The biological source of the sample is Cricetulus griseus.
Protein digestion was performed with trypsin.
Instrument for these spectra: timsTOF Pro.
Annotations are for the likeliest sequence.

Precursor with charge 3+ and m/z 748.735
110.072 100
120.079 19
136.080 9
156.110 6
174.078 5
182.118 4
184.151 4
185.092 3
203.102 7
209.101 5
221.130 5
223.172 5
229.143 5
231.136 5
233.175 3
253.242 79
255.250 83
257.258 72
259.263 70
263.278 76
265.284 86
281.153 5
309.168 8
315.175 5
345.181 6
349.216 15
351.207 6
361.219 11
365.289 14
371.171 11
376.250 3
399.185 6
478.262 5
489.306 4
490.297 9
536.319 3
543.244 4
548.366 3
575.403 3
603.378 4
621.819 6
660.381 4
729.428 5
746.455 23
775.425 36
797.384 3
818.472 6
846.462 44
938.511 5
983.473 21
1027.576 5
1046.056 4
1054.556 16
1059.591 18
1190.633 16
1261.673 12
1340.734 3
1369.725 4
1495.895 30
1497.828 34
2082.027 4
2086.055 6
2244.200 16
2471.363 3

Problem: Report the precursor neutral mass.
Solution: 2243.183 Da. Working: subtract the proton mass 1.00728 from the m/z, then multiply by 3.

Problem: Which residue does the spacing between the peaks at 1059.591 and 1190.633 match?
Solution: For a gap of 131.042, the match is methionine (M), with residue mass 131.040.

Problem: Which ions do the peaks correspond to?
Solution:
110.072,imm. H
120.079,imm. F
376.250,b1
490.297,b2
536.319,y4
603.378,b3
621.819,b10^2
729.428,y6-NH3
746.455,y6
775.425,b5
818.472,a6
846.462,b6
1054.556,b8
1059.591,y9
1190.633,y10
1261.673,y11

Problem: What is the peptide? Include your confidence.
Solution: [+304.2071]-ANIGDAHAMGQQPITFLR (confidence 0.99)

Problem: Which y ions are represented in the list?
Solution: y4, y6, y9, y10 and y11.

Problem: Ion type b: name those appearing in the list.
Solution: b1, b2, b3, b5, b6, b8 and b10.